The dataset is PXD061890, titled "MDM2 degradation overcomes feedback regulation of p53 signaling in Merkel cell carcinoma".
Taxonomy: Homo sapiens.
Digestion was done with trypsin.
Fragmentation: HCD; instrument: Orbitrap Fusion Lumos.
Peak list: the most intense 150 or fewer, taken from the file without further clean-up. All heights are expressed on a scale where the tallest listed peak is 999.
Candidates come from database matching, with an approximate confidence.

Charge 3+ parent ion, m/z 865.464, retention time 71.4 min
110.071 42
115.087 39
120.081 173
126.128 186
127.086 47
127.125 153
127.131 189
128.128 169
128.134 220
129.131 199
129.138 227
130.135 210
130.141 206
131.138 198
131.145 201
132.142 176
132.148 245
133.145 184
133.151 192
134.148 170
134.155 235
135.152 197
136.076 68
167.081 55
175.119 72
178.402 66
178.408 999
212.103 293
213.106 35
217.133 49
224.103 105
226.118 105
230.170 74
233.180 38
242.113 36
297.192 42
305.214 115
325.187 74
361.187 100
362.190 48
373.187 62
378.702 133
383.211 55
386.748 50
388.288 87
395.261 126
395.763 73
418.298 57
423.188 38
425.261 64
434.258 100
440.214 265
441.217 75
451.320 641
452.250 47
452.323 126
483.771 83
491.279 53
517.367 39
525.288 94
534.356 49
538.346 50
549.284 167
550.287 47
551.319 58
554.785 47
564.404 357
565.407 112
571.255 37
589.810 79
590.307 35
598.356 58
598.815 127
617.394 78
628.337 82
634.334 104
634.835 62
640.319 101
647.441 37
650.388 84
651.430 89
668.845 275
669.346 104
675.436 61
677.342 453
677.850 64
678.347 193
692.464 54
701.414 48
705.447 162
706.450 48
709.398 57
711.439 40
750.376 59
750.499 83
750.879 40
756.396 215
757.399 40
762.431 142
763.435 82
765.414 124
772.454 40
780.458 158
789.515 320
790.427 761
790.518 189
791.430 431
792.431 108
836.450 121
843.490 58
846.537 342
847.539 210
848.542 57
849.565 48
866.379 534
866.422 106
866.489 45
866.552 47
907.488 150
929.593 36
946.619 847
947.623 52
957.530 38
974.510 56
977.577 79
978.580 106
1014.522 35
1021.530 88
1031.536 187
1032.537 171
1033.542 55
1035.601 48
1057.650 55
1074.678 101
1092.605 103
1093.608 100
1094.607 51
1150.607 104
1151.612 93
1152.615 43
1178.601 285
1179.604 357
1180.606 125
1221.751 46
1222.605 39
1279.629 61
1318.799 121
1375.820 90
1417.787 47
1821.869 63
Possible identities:
1. (tmtpro)-EDQLPSGFPNIDMGPQLK(tmtpro): 0.99
Modifications: a TMTpro tag on the N-terminus and a TMTpro tag on K18
Theoretical neutral mass: 2593.3707 Da
From protein: Receptor-type tyrosine-protein phosphatase S (PTPRS, Q13332)
Location: 127-144
Observed mass: 2593.370 Da
Residues the ladder does not order: P5-S6, P9-I11
Explained peaks:
Imm-F	120.081
tag reporter	126.128
tag reporter	127.125
tag reporter	127.131
tag reporter	128.128
tag reporter	128.134
tag reporter	129.131
tag reporter	129.138
tag reporter	130.135
tag reporter	130.141
tag reporter	131.138
tag reporter	131.145
tag reporter	132.142
tag reporter	132.148
tag reporter	133.145
tag reporter	133.151
tag reporter	134.148
tag reporter	134.155
tag reporter	135.152
int. PSG-H2O	224.103
int. PSG	242.113
whole tag	305.214
int. PNI	325.187
y4-NH3++	386.748
y4++	395.261
y4++ M+1	395.763
b1	434.258
int. PNID	440.214
int. PNID M+1	441.217
y1	451.320
y1 M+1	452.323
b2	549.284
b2 M+1	550.287
y2	564.404
y2 M+1	565.407
int. PNIDM	571.255
y3-NH3	675.436
b3	677.342
b3 M+1	678.347
y3	692.464
a4	762.431
a4 M+1	763.435
y4	789.515
b4	790.427
y4 M+1	790.518
b4 M+1	791.430
b4 M+2	792.431
y5	846.537
y5 M+1	847.539
y5 M+2	848.542
b6	974.510
y6	977.577
b7	1031.536
b7 M+1	1032.537
b7 M+2	1033.542
y7	1092.605
y7 M+1	1093.608
y7 M+2	1094.607
a8	1150.607
a8 M+1	1151.612
a8 M+2	1152.615
b8	1178.601
b8 M+1	1179.604
b8 M+2	1180.606